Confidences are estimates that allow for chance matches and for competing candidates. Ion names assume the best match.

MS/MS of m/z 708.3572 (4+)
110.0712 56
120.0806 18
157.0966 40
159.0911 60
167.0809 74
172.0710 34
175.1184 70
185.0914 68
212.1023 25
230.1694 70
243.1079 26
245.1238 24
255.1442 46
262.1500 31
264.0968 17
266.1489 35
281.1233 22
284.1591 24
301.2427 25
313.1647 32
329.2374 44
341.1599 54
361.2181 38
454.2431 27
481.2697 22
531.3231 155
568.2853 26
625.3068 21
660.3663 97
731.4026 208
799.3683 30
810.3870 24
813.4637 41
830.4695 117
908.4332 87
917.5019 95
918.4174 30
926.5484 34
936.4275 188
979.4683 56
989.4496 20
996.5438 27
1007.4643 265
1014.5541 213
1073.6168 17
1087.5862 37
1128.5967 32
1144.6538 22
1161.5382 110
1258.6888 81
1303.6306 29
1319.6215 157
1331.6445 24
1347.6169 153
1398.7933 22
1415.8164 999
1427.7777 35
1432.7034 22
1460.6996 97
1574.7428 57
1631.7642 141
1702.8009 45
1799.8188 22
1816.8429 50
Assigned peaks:
- 110.07: imm H
- 157.10: internal PS-CO
- 159.09: imm W
- 167.08: internal PS-H2O
- 172.07: internal NG
- 175.12: y_1
- 185.09: internal PS
- 212.10: internal NP
- 230.17: intact tag
- 243.11: internal NGA
- 245.12: y_2-NH3
- 262.15: y_2
- 266.15: internal PSV-H2O
- 284.16: internal PSV
- 341.16: internal PGW
- 361.22: y_3
- 454.24: internal PGWL
- 481.27: b_2
- 531.32: y_5
- 568.29: internal PGWLN
- 625.31: internal PGWLNG
- 660.37: y_6
- 731.40: y_7
- 799.37: b_5
- 830.47: y_8
- 908.43: a_6
- 917.50: y_9
- 918.42: b_6-H2O
- 936.43: b_6
- 979.47: a_7
- 989.45: b_7-H2O
- 996.54: y_10-H2O
- 1007.46: b_7
- 1014.55: y_10
- 1128.60: y_11
- 1161.54: b_9
- 1319.62: a_10
- 1347.62: b_10
- 1432.70: a_11
- 1460.70: b_11
- 1574.74: b_12
- 1631.76: b_13
- 1702.80: b_14
- 1799.82: b_15-NH3
- 1816.84: b_15
Peptide: (+229.16)-NHC(+57.02)GTHAPGWLNGANPSVAEGIVSR, probability 99%
Modifications: a TMT 6/10/11-plex tag on the N-terminus and carbamidomethylation on C3 | Elemental formula: C118[13C]4H189N38[15N]O37S | Calculated monoisotopic mass: 2829.3932 Da | Share of listed intensity explained: 68% | Bond coverage: 19 of 24 | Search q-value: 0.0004 | Protein: UMOD/GP2/OIT3-like D8C domain-containing protein (NEMVEDRAFT_v1g242253, A7S1S9) | Stretches of unproven order: N1-H2, C3-T5, P8-G9, G21-I22

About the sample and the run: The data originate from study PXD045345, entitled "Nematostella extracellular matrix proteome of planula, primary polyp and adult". The material is from Nematostella vectensis. The sample: material: decellularized mesoglea (extracellular matrix). The peptides come from proteins digested with trypsin. Acquired on Q Exactive.